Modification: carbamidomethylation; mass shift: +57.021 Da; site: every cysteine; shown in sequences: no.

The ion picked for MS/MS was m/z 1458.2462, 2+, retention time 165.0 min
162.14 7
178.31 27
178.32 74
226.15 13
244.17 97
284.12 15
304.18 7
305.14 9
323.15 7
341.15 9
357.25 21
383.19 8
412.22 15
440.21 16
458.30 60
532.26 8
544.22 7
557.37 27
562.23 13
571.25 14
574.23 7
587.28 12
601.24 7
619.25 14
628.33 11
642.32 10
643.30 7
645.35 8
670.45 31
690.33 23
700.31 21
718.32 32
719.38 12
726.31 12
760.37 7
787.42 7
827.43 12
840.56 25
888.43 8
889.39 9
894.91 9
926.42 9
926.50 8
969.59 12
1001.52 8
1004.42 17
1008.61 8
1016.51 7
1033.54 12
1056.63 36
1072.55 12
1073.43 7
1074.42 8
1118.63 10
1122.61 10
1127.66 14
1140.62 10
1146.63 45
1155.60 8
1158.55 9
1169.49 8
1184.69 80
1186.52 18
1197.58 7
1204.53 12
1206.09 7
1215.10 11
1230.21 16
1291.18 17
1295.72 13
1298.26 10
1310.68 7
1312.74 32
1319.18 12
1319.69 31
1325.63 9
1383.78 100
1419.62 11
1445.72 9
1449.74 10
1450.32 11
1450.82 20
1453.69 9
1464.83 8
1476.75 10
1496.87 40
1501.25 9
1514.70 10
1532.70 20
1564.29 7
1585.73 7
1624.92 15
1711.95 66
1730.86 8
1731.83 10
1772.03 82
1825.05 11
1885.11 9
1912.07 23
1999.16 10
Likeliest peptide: FMGPEGVGNDSISQIAQGASEGLLVTLPK
Assignment confidence: confident, 99%
Next best: nothing close
Calculated mass: 2914.4746 Da
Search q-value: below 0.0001
Peak assignments:
y(2): 244.17
y(3): 357.25
y(4): 458.30
y(5): 557.37
y(6): 670.45
y(8): 840.56
y(9): 969.59
y(10): 1056.63
y(11): 1127.66
y(12): 1184.69
y(13): 1312.74
y(14): 1383.78
y(15): 1496.87
y(16): 1624.92
y(17): 1711.95
y(18): 1825.05
y(19): 1912.07
y(27)++: 1319.18
b(5): 562.23
b(6): 619.25
b(7): 718.32
b(9): 889.39
b(10): 1004.42
b(12): 1204.53
b(14): 1419.62
b(15): 1532.70
y(2)-H2O: 226.15
y(13)-NH3: 1295.72
y(27)-NH3++: 1310.68
b(5)-H2O: 544.22
b(6)-H2O: 601.24
b(7)-H2O: 700.31
b(11)-H2O: 1073.43
b(11)-NH3: 1074.42
b(12)-H2O: 1186.52
b(15)-H2O: 1514.70
b(16)-H2O: 1585.73
a(7): 690.33
precursor-NH3++: 1449.74
internal-GPE: 284.12
internal-GPEG: 341.15
internal-PEGV: 383.19
internal-PEGVG: 440.21
y(27)++ iso1: 1319.69

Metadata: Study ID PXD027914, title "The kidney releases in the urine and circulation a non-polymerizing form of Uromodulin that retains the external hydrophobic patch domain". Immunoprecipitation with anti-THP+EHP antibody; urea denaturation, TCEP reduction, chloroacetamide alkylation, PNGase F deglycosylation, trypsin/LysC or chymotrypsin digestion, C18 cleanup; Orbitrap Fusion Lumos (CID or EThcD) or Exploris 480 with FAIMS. Protease used: trypsin. Fragmentation | HCD.